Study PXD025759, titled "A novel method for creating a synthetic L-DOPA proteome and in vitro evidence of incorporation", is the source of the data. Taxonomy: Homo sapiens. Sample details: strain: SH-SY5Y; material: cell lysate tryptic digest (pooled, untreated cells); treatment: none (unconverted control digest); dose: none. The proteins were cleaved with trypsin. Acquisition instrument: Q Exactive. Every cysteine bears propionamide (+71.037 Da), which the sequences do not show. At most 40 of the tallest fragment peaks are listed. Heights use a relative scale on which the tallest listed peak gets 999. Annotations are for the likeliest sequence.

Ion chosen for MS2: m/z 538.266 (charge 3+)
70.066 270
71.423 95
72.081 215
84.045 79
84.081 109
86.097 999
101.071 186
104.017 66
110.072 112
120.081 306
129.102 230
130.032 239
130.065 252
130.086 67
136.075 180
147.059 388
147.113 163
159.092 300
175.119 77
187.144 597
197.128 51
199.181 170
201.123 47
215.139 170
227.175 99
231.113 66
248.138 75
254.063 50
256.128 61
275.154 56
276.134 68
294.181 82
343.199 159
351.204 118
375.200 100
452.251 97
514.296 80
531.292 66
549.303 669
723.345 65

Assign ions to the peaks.
70.066 [imm P] | 72.081 [imm V] | 84.045 [imm Q-NH3] | 84.081 [imm K-NH3] | 86.097 [imm L/I] | 101.071 [imm Q] | 120.081 [imm F] | 129.102 [y1-H2O] | 130.086 [y1-NH3] | 147.113 [y1] | 159.092 [imm W] | 187.144 [a2] | 197.128 [b2-H2O] | 215.139 [b2] | 248.138 [internal QF-CO] | 256.128 [internal PTG] | 275.154 [y5 2+] | 276.134 [internal QF] | 294.181 [y2] | 343.199 [b3] | 351.204 [y3] | 375.200 [internal QFV] | 452.251 [y4] | 531.292 [y5-H2O] | 549.303 [y5] | 723.345 [y6]

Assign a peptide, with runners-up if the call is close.
TIQFVDWCPTGFK
Conf.: 99%
Other possibilities: nothing close

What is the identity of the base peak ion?
m/z 86.097 represents imm L/I, namely the immonium ion of leucine or isoleucine.

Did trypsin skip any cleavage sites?
Zero.